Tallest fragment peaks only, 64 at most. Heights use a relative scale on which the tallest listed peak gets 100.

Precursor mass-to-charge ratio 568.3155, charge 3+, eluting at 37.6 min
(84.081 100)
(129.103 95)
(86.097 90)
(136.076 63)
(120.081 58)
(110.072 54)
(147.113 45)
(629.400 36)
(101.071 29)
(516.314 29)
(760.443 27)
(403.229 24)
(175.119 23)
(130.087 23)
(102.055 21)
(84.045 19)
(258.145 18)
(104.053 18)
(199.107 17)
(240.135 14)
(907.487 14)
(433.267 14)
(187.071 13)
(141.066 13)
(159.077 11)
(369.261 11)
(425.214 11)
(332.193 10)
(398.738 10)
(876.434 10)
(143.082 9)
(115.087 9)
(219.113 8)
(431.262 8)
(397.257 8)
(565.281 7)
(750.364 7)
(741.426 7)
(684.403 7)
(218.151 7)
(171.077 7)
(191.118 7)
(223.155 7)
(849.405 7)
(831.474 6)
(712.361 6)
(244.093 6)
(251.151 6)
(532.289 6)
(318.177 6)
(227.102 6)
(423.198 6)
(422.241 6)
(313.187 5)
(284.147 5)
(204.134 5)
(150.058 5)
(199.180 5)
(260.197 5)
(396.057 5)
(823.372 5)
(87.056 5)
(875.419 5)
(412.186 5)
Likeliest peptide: RVIKEDMFTSVHIK
Assignment confidence: toss-up
Also possible: RVLKEDMFTSVHIK - toss-up
Mass alone cannot separate the I and L versions.
Peak assignments (first sequence): immonium E-H2O = 84.045, immonium K-NH3 = 84.081, immonium L/I = 86.097, immonium E = 102.055, immonium M = 104.053, immonium H = 110.072, b2-NH3++ = 120.081, y1-H2O = 129.103, y1-NH3 = 130.087, y1 = 147.113, y2 = 260.197, b3 = 369.261, y3 = 397.257, int. TSVH = 425.214, y6 = 684.403, b6 = 741.426, y7 = 831.474
Probably mixed in: ADSTMILANAK (2+), giving b2 = 187.071, y2 = 218.151, y3 = 332.193, y4 = 403.229, y5 = 516.314, y6 = 629.400, y7 = 760.443

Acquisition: Recorded for this sample: organism: Treponema phagedenis; material: cell pellet. For digestion, trypsin was used. The peptides were measured on Q Exactive.